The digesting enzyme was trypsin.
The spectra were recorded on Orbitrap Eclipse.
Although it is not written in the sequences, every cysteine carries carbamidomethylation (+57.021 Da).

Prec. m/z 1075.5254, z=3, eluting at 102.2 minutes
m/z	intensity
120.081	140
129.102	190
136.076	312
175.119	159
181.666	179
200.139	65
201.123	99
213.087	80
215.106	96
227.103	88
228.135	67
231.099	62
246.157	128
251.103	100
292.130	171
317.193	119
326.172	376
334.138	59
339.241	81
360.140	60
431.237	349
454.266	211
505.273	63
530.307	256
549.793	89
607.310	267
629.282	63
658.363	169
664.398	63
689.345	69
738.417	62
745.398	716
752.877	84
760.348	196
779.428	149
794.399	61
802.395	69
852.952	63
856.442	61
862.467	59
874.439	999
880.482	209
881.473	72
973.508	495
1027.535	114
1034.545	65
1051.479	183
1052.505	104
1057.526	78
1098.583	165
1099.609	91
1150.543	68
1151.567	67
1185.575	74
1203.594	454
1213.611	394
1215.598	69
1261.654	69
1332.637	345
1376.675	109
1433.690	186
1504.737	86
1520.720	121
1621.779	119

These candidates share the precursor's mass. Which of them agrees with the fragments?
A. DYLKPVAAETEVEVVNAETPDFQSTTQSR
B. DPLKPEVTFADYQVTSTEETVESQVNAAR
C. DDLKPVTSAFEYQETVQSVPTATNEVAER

Option: B; peptide: DPLKPEVTFADYQVTSTEETVESQVNAAR. Count of matched b and y ions: 1 for A, 28 for B and 3 for C.

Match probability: 99%
Ions assigned:
175.119	y1
246.157	y2
317.193	y3
431.237	y4
530.307	y5
658.363	y6
745.398	y7
874.439	y8
973.508	y9
1203.594	y11
1332.637	y12
1433.690	y13
1520.720	y14
1621.779	y15
213.087	b2
326.172	b3
454.266	b4
779.428	b7
880.482	b8
1027.535	b9
1098.583	b10
549.793	b10^2+
1213.611	b11
607.310	b11^2+
1376.675	b12
1504.737	b13
752.877	b13^2+
802.395	b14^2+
1057.526	y10-17
1185.575	y11-18
862.467	b8-18
505.273	b9-18^2+
200.139	int(QV-28)
201.123	int(VT)
227.103	int(PE)
228.135	int(QV)
231.099	int(TE)
292.130	int(YQ)
334.138	int(FAD)
339.241	int(PLK)
360.140	int(TEE)
120.081	immonium F
136.076	immonium Y